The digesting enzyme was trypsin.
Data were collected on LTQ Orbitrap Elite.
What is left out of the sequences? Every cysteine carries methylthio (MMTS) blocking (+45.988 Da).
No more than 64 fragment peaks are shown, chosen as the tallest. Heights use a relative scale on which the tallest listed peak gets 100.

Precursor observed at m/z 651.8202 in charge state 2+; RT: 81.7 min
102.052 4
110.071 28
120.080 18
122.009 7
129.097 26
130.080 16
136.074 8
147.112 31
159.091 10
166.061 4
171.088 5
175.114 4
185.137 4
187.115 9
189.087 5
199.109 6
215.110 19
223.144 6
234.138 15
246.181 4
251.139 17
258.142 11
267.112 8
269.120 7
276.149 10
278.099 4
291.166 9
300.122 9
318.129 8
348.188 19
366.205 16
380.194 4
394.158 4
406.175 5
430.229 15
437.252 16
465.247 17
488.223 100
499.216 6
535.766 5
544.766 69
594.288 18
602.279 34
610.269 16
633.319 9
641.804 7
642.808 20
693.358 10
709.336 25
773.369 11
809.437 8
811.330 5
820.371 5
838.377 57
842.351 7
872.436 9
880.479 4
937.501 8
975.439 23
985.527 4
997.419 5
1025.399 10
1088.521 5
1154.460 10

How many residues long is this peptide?
Residues: 12.

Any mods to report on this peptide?
The answer is no.

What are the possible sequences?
{"VDLHEVCIGGSK": "fairly high"}

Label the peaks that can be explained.
immonium H	110.071
y1	147.112
y3	291.166
y4	348.188
internal-LHE	380.194
a4	437.252
b4	465.247
y9++	488.223
y10++	544.766
b5	594.288
y11++	602.279
y6	610.269
prec-H2O++	642.808
b6	693.358
y7	709.336
y8-H2O	820.371
y8	838.377
b7	842.351
y9	975.439
y10	1088.521

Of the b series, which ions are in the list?
b4, b5, b6 and b7.

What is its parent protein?
VWFA domain-containing protein (A0A183FQQ6), residues 1002 to 1013 (not unique: other genes encoding it, 1).

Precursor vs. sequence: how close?
The expected m/z is 651.8127, making the error +11.5 ppm.